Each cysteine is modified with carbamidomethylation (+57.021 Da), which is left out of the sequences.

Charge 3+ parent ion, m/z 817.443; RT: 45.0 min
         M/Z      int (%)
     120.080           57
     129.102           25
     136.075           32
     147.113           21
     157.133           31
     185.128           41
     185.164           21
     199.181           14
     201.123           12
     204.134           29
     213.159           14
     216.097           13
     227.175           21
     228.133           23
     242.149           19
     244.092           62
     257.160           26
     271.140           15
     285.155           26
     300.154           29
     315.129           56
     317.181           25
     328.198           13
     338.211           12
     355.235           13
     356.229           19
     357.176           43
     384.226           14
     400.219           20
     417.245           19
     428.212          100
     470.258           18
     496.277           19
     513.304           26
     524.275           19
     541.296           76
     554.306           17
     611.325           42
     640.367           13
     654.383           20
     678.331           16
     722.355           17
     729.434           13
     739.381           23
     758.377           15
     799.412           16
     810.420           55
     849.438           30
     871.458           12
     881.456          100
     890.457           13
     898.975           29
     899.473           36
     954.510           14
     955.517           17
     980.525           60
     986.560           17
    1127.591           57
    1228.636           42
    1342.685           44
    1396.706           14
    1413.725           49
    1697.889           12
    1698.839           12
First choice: IADQLIVGGGIANTFVAAQGHNVGK
Chance of being right: 0.99
PTMs: none
Calculated mass: 2449.3078 Da
Intensity explained: 83%
Measured neutral mass: 2449.307 Da
Fragment annotation: F immonium 120.080, y1-H2O 129.102, y1 147.113, a2 157.133, b2 185.128, int IV-CO 185.164, int LI-CO 199.181, y2 204.134, int IV 213.159, int NT 216.097, int LI 227.175, int GGI 228.133, int QL 242.149, int DQ 244.092, int AAQ 271.140, int GGGI 285.155, b3 300.154, int ADQ 315.129, int QLI 355.235, int DQL 357.176, y4-NH3 400.219, y4 417.245, b4 428.212, int DQLI 470.258, a5 513.304, b5-NH3 524.275, b5 541.296, y5 554.306, y6 611.325, b6 654.383, y7-NH3 722.355, y7 739.381, y8 810.420, y18²⁺ 849.438, y9 881.456, y19-NH3²⁺ 890.457, y19²⁺ 898.975, y19²⁺ 13C 899.473, y20²⁺ 955.517, y10 980.525, y11 1127.591, y12 1228.636, y13 1342.685, y14-NH3 1396.706, y14 1413.725

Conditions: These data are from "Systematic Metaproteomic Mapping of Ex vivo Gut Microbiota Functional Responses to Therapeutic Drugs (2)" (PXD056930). Conditions of this sample: organism: human gut metagenome; material: feces (ex vivo cultured gut microbiota). Cleaved with trypsin. Mass spectrometer Orbitrap Exploris 480, fragmentation HCD.